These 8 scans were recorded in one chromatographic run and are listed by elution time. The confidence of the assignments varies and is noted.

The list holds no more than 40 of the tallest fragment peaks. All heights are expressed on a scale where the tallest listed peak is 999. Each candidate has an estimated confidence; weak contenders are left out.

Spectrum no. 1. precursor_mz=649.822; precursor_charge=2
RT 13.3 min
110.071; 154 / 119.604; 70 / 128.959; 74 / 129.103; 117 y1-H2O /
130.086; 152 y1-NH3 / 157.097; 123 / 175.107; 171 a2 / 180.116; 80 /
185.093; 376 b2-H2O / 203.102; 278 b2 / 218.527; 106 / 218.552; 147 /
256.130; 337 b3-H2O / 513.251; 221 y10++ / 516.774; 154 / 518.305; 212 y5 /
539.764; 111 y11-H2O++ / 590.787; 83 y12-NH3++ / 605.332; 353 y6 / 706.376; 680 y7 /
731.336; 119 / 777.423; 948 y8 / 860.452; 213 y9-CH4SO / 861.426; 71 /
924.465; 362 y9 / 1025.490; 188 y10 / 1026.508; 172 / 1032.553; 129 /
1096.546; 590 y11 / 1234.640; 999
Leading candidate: TTATM(ox)ATSGSARK
Certainty: confident
Explained intensity: 69%; Protein's organism: Homo sapiens; Neutral mass: 1297.629 Da

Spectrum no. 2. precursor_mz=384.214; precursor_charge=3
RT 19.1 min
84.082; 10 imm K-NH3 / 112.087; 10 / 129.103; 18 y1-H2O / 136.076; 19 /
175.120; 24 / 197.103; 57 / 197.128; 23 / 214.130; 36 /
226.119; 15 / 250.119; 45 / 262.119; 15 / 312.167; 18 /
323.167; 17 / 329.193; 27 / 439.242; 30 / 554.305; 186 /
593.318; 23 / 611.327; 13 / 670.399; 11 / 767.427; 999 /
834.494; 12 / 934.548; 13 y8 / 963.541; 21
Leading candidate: DTNKGKVNFK
Certainty: possible
Neutral mass: 1149.620 Da

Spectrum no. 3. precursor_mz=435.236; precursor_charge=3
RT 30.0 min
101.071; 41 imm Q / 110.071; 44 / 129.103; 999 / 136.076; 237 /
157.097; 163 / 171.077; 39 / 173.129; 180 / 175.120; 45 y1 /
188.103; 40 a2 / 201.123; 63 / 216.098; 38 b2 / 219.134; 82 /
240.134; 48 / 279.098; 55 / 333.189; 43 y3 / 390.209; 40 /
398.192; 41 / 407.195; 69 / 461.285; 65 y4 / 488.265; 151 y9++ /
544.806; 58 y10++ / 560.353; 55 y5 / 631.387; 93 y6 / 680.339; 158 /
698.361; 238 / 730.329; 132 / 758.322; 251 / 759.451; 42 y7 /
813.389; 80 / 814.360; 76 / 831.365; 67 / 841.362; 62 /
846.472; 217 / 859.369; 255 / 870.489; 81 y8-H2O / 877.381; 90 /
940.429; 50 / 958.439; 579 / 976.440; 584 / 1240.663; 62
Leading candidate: NTISEQAVKASR
Certainty: probable
Explained intensity: 13%; Protein's organism: Homo sapiens; Neutral mass: 1302.686 Da

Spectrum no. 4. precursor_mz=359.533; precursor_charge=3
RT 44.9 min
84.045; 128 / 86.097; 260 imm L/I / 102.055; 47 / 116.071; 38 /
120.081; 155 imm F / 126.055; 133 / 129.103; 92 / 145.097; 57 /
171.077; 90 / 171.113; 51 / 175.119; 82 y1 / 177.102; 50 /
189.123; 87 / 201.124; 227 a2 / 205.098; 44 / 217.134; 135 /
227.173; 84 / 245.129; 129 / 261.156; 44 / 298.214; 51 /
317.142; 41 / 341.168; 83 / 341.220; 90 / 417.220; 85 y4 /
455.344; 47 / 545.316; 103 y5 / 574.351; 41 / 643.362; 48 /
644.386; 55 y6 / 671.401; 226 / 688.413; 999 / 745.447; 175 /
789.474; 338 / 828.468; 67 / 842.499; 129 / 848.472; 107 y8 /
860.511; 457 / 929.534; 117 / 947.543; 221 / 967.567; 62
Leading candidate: DIGFVKNAGR
Certainty: possible
Runners-up: DLGFVKNAGR (possible)
The I/L forms fit the peaks equally well.
Neutral mass: 1075.577 Da

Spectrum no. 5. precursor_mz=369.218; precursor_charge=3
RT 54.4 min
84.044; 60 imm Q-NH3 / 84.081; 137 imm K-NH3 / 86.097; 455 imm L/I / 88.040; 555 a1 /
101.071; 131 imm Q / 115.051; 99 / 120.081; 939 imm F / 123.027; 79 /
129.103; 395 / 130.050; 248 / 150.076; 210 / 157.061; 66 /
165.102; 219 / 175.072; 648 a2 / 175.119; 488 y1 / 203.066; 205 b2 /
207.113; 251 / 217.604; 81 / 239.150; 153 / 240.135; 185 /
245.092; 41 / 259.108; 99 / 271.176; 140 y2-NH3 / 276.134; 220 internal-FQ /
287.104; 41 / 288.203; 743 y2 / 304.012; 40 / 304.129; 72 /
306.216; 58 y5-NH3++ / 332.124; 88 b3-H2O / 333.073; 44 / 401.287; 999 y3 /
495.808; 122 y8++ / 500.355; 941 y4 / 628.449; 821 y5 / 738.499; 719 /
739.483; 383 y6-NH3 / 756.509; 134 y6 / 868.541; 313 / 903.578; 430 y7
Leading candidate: DSFQKVILR
Certainty: possible
Runners-up: DSFQKVLLR (possible)
The I/L forms fit the peaks equally well.
Neutral mass: 1104.632 Da

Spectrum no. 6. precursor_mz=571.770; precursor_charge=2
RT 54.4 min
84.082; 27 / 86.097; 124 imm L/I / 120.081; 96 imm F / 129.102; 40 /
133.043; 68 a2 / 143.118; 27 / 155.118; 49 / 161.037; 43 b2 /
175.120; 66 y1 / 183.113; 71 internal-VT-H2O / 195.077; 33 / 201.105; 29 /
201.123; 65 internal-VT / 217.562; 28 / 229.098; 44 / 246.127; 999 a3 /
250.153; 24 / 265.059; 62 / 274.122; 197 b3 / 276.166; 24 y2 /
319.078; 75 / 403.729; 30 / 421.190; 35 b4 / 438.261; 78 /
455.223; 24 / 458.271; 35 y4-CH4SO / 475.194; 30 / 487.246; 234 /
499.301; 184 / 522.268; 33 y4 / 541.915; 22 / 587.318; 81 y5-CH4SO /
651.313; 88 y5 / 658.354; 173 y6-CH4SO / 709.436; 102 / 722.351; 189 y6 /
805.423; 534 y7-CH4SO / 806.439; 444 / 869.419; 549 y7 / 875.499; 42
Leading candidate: GCIFAEM(ox)VTR
Certainty: confident
Explained intensity: 68%; Neutral mass: 1141.525 Da

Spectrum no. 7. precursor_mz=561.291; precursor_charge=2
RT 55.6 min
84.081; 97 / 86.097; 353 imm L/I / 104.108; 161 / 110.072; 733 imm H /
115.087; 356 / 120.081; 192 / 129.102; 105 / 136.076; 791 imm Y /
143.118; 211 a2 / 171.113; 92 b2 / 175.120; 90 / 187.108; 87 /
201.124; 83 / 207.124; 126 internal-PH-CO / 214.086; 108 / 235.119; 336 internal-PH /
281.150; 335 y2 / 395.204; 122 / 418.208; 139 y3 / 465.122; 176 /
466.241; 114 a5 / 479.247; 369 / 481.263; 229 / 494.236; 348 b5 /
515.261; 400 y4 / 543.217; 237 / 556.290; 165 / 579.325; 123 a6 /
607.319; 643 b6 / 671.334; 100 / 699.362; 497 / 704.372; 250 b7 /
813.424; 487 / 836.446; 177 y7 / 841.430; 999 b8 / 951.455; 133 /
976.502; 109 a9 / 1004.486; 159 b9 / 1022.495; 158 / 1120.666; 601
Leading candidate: GLDHAIPHYV
Certainty: confident
Explained intensity: 59%; Protein's organism: Homo sapiens; Neutral mass: 1120.567 Da

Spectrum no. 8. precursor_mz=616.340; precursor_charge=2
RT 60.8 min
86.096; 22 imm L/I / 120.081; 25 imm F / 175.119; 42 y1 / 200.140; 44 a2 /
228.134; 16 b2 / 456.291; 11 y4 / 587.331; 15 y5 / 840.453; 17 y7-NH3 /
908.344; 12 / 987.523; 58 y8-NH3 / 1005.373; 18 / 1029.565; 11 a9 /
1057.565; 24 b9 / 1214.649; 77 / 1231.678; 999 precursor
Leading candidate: NIFNRMPIAR
Certainty: probable
Explained intensity: 92%; Protein's organism: Homo sapiens; Neutral mass: 1230.665 Da

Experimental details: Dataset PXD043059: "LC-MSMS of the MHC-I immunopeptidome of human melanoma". Taxon: Homo sapiens. Recorded for this sample: extract: MHC class I immunoprecipitated peptides. Enzyme: none (no digestion step). Run on orbitrap.